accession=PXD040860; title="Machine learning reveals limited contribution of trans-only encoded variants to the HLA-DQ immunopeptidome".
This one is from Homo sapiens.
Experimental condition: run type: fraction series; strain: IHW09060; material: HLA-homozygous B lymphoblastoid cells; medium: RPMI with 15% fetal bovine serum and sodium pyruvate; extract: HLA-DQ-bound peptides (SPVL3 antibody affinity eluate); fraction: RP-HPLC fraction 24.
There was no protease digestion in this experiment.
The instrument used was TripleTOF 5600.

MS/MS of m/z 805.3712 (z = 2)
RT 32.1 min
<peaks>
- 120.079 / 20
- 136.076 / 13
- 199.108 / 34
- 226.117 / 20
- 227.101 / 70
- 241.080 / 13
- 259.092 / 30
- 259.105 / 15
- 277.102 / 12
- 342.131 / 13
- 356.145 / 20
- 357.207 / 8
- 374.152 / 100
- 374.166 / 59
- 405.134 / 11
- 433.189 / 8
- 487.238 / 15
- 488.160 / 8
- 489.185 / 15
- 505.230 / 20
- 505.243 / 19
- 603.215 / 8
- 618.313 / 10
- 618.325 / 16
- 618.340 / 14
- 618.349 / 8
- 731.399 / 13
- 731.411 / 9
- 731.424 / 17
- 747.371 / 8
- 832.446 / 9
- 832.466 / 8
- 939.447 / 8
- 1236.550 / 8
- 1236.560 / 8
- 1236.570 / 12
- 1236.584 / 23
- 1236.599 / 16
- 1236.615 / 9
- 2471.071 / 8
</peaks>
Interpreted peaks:
ion	m/z
imm F	120.079
y2-H2O	259.092
y2	277.102
internal-DPE	342.131
y3-H2O	356.145
b6-H2O^2	357.207
y3	374.152
b4-H2O	487.238
y4	489.185
b4	505.243
b5	618.325
b6	731.411
b7	832.466
b10	1236.570
Assignment: FNKDLLTCWDPEE (secure)
Molecular formula: C72H104N16O24S; Theoretical neutral mass: 1608.7130 Da; Error: +9.2 ppm; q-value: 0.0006; Protein match: HLA class II histocompatibility antigen, DM beta chain (HLA-DMB, P28068); Position in protein: 46-58; Species: Homo sapiens; Residues whose order the peaks leave open: F1-D4, C8-W9